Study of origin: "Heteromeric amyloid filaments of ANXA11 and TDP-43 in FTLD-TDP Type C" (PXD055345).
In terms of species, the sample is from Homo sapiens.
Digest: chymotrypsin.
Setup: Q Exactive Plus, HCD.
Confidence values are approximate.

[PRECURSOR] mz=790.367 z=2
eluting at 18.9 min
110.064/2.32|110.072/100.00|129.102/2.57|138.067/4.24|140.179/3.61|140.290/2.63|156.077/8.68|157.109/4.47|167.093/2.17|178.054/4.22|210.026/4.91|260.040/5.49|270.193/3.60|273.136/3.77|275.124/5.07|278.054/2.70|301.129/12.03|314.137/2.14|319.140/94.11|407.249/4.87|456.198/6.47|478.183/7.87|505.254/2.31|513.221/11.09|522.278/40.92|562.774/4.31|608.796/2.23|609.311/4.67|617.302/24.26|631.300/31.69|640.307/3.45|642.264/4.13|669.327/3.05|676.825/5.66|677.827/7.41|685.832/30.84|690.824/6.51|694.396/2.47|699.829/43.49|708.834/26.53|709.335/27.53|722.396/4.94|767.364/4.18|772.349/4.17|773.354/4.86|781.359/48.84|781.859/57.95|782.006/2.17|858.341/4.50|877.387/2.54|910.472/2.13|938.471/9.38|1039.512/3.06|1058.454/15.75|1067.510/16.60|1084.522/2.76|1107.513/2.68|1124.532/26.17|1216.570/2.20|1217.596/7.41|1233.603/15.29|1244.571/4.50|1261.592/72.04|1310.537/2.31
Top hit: RLHDSISEEGHHY, very strong
Elemental formula: C67H98N22O23; Precursor neutral mass: 1578.719 Da
Identified fragments:
110.064/2.32 ?|110.072/100.00 immonium H|129.102/2.57 ?|138.067/4.24 ?|140.179/3.61 ?|140.290/2.63 ?|156.077/8.68 ?|157.109/4.47 ?|167.093/2.17 ?|178.054/4.22 ?|210.026/4.91 ?|260.040/5.49 ?|270.193/3.60 b2|273.136/3.77 ?|275.124/5.07 internal HH|278.054/2.70 ?|301.129/12.03 y2-H2O|314.137/2.14 ?|319.140/94.11 y2|407.249/4.87 b3|456.198/6.47 y3|478.183/7.87 ?|505.254/2.31 b4-NH3|513.221/11.09 y4|522.278/40.92 b4|562.774/4.31 b10(2+)|608.796/2.23 ?|609.311/4.67 b5|617.302/24.26 ?|631.300/31.69 b11(2+)|640.307/3.45 ?|642.264/4.13 y5|669.327/3.05 ?|676.825/5.66 ?|677.827/7.41 ?|685.832/30.84 ?|690.824/6.51 b12-H2O(2+)|694.396/2.47 a6|699.829/43.49 b12(2+)|708.834/26.53 ?|709.335/27.53 ?|722.396/4.94 b6|767.364/4.18 ?|772.349/4.17 ?|773.354/4.86 ?|781.359/48.84 prec-H2O(2+)|781.859/57.95 prec-NH3(2+)|782.006/2.17 ?|858.341/4.50 y7|877.387/2.54 ?|910.472/2.13 a8|938.471/9.38 b8|1039.512/3.06 a9|1058.454/15.75 y9|1067.510/16.60 b9|1084.522/2.76 ?|1107.513/2.68 b10-NH3|1124.532/26.17 b10|1216.570/2.20 ?|1217.596/7.41 ?|1233.603/15.29 a11|1244.571/4.50 b11-NH3|1261.592/72.04 b11|1310.537/2.31 y11